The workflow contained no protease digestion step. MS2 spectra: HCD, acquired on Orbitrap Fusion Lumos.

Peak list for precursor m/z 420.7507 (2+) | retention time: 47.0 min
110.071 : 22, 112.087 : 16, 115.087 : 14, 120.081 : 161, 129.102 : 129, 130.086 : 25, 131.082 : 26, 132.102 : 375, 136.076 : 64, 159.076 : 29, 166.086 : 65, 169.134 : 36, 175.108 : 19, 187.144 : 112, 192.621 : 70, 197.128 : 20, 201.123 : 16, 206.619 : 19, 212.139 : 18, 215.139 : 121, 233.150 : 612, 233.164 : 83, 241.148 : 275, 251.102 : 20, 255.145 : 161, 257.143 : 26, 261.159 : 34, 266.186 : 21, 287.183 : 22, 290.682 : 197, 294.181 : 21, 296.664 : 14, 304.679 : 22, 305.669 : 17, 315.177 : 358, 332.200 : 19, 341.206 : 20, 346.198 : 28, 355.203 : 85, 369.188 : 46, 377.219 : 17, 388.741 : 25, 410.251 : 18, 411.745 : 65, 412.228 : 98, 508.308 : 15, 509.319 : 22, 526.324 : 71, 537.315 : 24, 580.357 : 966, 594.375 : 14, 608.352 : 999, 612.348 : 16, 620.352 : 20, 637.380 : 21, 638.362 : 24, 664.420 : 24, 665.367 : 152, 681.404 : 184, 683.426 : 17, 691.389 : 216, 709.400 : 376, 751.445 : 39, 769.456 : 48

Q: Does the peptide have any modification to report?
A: No, none to report.

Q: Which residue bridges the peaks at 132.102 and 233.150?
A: Gap 101.048: threonine (T), residue mass 101.048.

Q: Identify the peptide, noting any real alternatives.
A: {"ASRPPVTL": 0.99}

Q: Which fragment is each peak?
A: imm R-NH3 112.087, a2 131.082, y1 132.102, b2 159.076, int(PV-CO) 169.134, int(PV) 197.128, int(VT) 201.123, b4 2+ 206.619, y2-H2O 215.139, y2 233.150, b5 2+ 255.145, a3 287.183, int(PPV) 294.181, b6 2+ 304.679, b3 315.177, b7-H2O 2+ 346.198, b7 2+ 355.203, prec-H2O 2+ 411.745, b4 412.228, y5-H2O 508.308, y5 526.324, a6 580.357, b6 608.352, y6-H2O 664.420, a7 681.404, b7-H2O 691.389, b7 709.400, y7-H2O 751.445, y7 769.456